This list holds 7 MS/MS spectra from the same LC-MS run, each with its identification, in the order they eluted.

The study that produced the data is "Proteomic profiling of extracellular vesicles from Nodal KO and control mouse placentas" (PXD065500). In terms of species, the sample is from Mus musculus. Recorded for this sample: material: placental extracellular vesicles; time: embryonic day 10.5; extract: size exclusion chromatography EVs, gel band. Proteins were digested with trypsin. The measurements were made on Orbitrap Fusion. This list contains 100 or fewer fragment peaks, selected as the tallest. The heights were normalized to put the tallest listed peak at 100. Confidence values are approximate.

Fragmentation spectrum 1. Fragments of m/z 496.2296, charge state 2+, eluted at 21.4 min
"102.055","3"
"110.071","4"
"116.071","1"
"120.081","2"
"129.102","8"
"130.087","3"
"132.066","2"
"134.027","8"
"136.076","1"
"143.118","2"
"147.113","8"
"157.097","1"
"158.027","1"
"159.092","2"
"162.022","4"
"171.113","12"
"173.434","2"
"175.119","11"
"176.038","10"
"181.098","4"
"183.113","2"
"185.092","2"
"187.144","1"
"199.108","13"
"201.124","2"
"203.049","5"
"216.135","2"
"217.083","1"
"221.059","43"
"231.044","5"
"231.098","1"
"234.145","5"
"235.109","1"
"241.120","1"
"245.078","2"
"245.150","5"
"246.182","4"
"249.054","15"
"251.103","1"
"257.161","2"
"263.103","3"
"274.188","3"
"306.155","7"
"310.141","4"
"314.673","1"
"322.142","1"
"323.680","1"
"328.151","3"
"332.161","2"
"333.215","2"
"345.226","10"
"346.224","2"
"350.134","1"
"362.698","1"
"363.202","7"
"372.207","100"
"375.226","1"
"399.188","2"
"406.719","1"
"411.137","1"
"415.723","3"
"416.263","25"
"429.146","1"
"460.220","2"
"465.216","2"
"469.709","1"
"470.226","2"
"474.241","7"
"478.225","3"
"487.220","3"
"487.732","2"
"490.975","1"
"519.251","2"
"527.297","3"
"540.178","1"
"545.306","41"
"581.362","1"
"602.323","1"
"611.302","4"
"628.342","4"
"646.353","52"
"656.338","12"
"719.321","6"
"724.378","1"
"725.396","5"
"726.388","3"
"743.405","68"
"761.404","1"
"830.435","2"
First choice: C[+58.0055]SPTEAAVR
Confidence: fairly confident, 90%
Fragment matches: 102.055 imm E; 134.027 a1; 143.118 int(AV-CO); 157.097 int(SP-CO); 171.113 int(AV); 175.119 y1; 181.098 int(PT-H2O); 185.092 int(SP); 199.108 int(PT); 221.059 a2; 231.044 b2-H2O; 231.098 int(TE); 249.054 b2; 257.161 y2-NH3; 274.188 y2; 310.141 int(PTE-H2O); 314.673 y6-H2O++; 323.680 y6++; 328.151 int(PTE); 345.226 y3; 346.224 y3 iso1; 363.202 y7-H2O++; 372.207 y7++; 399.188 int(PTEA); 406.719 y8-H2O++; 415.723 y8++; 416.263 y4; 429.146 b4-H2O; 470.226 int(PTEAA); 487.220 precursor-H2O++; 527.297 y5-H2O; 545.306 y5; 628.342 y6-H2O; 646.353 y6; 725.396 y7-H2O; 726.388 y7-H2O iso1; 743.405 y7; 830.435 y8

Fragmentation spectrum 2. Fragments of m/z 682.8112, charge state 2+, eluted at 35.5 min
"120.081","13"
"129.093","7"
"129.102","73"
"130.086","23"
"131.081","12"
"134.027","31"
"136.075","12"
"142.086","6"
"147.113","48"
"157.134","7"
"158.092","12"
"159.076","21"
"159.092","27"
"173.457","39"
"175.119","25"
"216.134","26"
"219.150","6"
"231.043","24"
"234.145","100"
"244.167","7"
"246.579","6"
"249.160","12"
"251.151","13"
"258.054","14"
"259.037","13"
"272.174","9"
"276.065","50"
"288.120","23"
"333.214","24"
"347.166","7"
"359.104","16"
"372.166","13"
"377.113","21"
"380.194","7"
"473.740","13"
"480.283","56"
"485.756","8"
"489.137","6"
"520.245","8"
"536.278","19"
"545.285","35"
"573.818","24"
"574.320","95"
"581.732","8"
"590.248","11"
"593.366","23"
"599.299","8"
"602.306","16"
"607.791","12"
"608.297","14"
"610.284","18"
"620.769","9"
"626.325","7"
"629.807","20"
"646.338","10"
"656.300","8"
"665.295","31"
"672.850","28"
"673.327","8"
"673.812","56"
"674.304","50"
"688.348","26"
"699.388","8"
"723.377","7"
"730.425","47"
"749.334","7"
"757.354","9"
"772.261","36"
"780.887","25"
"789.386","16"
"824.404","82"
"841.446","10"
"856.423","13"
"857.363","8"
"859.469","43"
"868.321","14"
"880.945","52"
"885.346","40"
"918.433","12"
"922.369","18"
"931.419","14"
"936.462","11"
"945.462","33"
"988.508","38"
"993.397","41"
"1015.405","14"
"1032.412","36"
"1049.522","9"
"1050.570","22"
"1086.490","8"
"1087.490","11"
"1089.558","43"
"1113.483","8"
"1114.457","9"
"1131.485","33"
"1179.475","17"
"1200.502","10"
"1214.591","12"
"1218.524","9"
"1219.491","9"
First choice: C[+58.0055]NTEEHIFVSK
Confidence: fairly confident, 90%
Fragment matches: 120.081 imm F; 129.102 y1-H2O; 130.086 y1-NH3; 134.027 a1; 147.113 y1; 216.134 y2-H2O; 234.145 y2; 251.151 int(HI); 258.054 b2-H2O; 259.037 b2-NH3; 276.065 b2; 333.214 y3; 359.104 b3-H2O; 377.113 b3; 380.194 int(EHI); 480.283 y4; 485.756 y8-H2O++; 536.278 y9-H2O++; 545.285 y9++; 593.366 y5; 602.306 y10++; 673.812 precursor-H2O++; 674.304 precursor-NH3++; 730.425 y6; 772.261 b6; 859.469 y7; 868.321 b7-NH3; 885.346 b7; 988.508 y8; 1032.412 b8; 1089.558 y9; 1114.457 b9-NH3; 1131.485 b9; 1200.502 b10-H2O; 1218.524 b10

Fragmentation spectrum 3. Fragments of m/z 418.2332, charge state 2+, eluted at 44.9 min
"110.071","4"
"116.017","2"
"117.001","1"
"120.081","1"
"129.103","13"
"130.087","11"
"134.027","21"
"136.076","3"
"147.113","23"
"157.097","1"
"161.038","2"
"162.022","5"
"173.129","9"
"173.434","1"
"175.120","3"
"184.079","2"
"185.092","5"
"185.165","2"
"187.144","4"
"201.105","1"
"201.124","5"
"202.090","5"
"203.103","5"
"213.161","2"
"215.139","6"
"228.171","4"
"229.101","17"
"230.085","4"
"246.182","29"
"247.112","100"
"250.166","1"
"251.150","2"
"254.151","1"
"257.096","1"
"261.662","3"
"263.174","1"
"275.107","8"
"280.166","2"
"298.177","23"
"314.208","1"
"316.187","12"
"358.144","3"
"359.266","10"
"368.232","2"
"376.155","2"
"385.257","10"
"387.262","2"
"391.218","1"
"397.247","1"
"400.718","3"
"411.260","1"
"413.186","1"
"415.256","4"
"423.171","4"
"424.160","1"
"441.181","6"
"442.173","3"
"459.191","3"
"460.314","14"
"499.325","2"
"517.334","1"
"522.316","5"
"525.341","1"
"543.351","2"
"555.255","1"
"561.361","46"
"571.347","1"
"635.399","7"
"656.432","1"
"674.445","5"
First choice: C[+58.0055]LTTIVK
Confidence: fairly confident, 90%
Fragment matches: 129.103 y1-H2O; 130.087 y1-NH3; 134.027 a1; 147.113 y1; 185.092 int(TT-H2O); 185.165 int(IV-CO); 187.144 int(LT-CO); 203.103 int(TT); 213.161 int(IV); 215.139 int(LT); 228.171 y2-H2O; 246.182 y2; 247.112 a2; 257.096 b2-H2O; 275.107 b2; 298.177 int(LTT-H2O); 314.208 int(TIV); 316.187 int(LTT); 358.144 b3-H2O; 359.266 y3; 376.155 b3; 415.256 int(TTIV); 459.191 b4-H2O; 460.314 y4; 543.351 y5-H2O; 561.361 y5; 656.432 y6-H2O; 674.445 y6

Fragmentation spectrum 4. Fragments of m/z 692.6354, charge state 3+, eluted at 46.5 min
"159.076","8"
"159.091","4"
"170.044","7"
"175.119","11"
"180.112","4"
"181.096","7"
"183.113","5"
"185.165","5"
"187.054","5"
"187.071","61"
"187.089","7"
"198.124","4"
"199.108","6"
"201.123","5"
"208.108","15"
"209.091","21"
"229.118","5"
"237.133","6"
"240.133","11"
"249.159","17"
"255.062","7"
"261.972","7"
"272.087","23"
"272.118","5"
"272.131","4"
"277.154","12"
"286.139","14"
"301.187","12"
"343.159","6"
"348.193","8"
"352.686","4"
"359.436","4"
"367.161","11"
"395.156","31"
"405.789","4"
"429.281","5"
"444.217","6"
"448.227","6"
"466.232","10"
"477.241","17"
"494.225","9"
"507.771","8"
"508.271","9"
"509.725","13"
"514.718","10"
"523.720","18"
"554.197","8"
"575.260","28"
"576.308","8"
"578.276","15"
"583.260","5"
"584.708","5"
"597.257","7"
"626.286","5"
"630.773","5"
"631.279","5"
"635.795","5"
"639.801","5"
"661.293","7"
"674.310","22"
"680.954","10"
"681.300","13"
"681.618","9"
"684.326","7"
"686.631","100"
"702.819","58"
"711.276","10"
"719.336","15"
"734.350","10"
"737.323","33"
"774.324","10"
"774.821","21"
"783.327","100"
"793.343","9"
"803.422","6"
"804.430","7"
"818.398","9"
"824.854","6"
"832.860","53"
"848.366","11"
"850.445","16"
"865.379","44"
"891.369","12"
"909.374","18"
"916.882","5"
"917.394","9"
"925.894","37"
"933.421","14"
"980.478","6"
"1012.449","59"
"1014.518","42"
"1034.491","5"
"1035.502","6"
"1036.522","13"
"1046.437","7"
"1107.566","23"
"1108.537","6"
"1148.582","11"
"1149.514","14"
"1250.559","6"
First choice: QPGEVC[+58.0055]GPTHFQC[+58.0055]VSTNR
Confidence: fairly confident, 90%
Fragment matches: 159.076 int(GE-CO); 175.119 y1; 181.096 int(PT-H2O); 187.071 int(GE); 198.124 a2; 199.108 int(PT); 201.123 int(EV-CO); 208.108 b2-H2O; 209.091 b2-NH3; 229.118 int(EV); 272.131 y2-NH3; 286.139 int(GEV); 395.156 b4-NH3; 477.241 y4; 494.225 b5-NH3; 523.720 b10-H2O++; 575.260 y9++; 576.308 y5; 597.257 b11-H2O++; 674.310 y11++; 686.631 precursor-H2O+++; 702.819 y12++; 711.276 b7-H2O; 737.323 y6; 774.324 y13-H2O++; 774.821 y13-NH3++; 783.327 y13++; 832.860 y14++; 865.379 y7; 909.374 b9-H2O; 916.882 y16-H2O++; 917.394 y16-H2O++ iso1; 925.894 y16++; 1012.449 y8; 1046.437 b10-H2O; 1149.514 y9; 1250.559 y10

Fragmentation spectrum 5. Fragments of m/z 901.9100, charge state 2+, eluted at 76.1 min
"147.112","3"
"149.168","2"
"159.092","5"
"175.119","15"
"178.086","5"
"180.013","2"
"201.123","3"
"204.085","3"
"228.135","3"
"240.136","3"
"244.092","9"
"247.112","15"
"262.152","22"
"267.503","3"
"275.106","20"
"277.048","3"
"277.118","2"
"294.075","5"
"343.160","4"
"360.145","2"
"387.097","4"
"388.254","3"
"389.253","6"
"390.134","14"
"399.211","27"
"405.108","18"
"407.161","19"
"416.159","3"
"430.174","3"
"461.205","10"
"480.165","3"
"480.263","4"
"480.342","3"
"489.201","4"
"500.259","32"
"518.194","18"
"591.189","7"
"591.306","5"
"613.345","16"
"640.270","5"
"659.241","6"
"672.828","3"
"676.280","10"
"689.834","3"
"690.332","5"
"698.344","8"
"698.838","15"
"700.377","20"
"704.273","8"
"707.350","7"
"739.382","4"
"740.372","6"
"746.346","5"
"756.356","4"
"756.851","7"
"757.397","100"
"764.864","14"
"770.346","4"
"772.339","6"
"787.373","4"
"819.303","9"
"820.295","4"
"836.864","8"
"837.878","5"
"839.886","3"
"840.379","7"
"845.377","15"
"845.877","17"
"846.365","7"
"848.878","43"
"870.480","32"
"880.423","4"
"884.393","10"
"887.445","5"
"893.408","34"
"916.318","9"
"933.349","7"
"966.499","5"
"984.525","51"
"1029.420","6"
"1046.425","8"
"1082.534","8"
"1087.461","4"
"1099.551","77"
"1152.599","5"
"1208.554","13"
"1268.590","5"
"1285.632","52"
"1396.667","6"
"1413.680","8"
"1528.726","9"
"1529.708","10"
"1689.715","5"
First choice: IC[+58.0055]DQWDNLGSLTHSR
Confidence: fairly confident, 90%
Fragment matches: 159.092 imm W; 175.119 y1; 201.123 int(SL); 228.135 int(NL); 244.092 int(DQ); 247.112 a2; 262.152 y2; 275.106 b2; 277.048 int(C[+58.0055]D); 343.160 int(DNL); 390.134 b3; 399.211 y3; 405.108 int(C[+58.0055]DQ); 416.159 int(WDN); 430.174 int(DQW); 500.259 y4; 518.194 b4; 591.189 int(C[+58.0055]DQW); 613.345 y5; 676.280 a5; 698.344 y12-H2O++; 698.838 y12-NH3++; 700.377 y6; 704.273 b5; 707.350 y12++; 739.382 y7-H2O; 740.372 y7-NH3; 756.356 y13-NH3++; 756.851 y13-NH3++ iso1; 757.397 y7; 764.864 y13++; 819.303 b6; 820.295 b6 iso1; 836.864 y14-NH3++; 845.377 y14++; 845.877 y14++ iso1; 846.365 y14++ iso2; 870.480 y8; 893.408 precursor-NH3++; 916.318 b7-NH3; 933.349 b7; 984.525 y9; 1046.425 b8; 1082.534 y10-NH3; 1099.551 y10; 1285.632 y11; 1396.667 y12-NH3; 1413.680 y12; 1528.726 y13; 1529.708 y13 iso1; 1689.715 y14

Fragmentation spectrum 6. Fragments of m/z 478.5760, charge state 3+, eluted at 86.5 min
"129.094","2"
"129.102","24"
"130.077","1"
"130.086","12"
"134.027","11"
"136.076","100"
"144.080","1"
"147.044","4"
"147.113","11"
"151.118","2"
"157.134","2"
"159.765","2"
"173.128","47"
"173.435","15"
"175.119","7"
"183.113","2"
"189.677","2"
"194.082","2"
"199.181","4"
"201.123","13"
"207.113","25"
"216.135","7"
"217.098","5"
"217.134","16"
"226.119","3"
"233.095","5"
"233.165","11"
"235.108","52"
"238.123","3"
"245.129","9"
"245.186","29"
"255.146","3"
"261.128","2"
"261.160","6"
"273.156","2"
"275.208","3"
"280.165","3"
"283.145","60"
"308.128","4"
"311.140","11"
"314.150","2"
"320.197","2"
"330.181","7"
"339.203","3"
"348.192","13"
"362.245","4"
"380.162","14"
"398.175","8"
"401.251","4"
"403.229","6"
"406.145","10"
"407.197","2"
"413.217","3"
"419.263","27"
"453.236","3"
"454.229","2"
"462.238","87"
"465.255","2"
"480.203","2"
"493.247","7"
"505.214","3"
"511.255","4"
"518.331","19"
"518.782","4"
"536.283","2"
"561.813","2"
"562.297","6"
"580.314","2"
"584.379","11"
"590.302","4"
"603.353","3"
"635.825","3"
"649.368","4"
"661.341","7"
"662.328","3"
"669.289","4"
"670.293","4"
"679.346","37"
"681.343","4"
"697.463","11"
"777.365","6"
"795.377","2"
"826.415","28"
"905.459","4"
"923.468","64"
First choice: YFSLPFC[+58.0055]VGSKK
Confidence: fairly confident, 90%
Fragment matches: 129.102 y1-H2O; 130.086 y1-NH3; 136.076 imm Y; 147.113 y1; 173.128 int(SL-CO); 183.113 int(SL-H2O); 201.123 int(SL); 207.113 int(FS-CO); 216.135 int(SK); 217.098 int(FS-H2O); 217.134 int(PF-CO); 235.108 int(FS); 245.129 int(PF); 255.146 int(GSK-H2O); 273.156 int(GSK); 275.208 y2; 283.145 a2; 311.140 b2; 330.181 int(FSL-H2O); 348.192 int(FSL); 362.245 y3; 380.162 b3-H2O; 398.175 b3; 401.251 y4-H2O; 406.145 int(PFC[+58.0055]); 419.263 y4; 453.236 y8-H2O++; 462.238 y8++; 493.247 b4-H2O; 505.214 int(PFC[+58.0055]V); 511.255 b4; 518.331 y5; 518.782 y9++; 562.297 y10++; 590.302 b5-H2O; 635.825 y11++; 661.341 y6-H2O; 662.328 y6-NH3; 679.346 y6; 826.415 y7; 905.459 y8-H2O; 923.468 y8

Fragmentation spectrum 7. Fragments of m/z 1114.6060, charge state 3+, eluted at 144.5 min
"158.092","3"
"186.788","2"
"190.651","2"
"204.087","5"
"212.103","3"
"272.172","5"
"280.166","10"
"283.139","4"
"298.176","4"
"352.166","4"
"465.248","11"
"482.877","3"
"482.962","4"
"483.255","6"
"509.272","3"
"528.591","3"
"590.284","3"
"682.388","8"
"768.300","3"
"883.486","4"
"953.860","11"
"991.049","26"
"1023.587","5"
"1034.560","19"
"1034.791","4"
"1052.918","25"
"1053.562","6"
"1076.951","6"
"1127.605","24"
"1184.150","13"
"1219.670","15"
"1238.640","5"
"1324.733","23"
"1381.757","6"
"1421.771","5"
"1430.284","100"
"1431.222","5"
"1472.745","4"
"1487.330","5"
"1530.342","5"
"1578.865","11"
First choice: NAPSLPNPLALWSPPQGPPRLDLLDLAPEPR
Confidence: fairly confident, 90%
Modifications: none | Elemental formula: C153H241N41O43 | Precursor error: +0.9 ppm | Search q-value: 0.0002
Fragment matches: 158.092 a2; 212.103 int(PN); 272.172 y2; 280.166 int(PSL-H2O); 283.139 b3; 298.176 int(PSL); 352.166 b4-H2O; 465.248 b5-H2O; 483.255 b5; 509.272 int(PSLPN); 682.388 y6; 991.049 y18++; 1023.587 y9; 1034.560 y19++; 1052.918 y29+++; 1127.605 y20++; 1184.150 y21++; 1219.670 y22++; 1324.733 y24++; 1381.757 y25++; 1421.771 y26-NH3++; 1430.284 y26++; 1530.342 y28++; 1578.865 y29++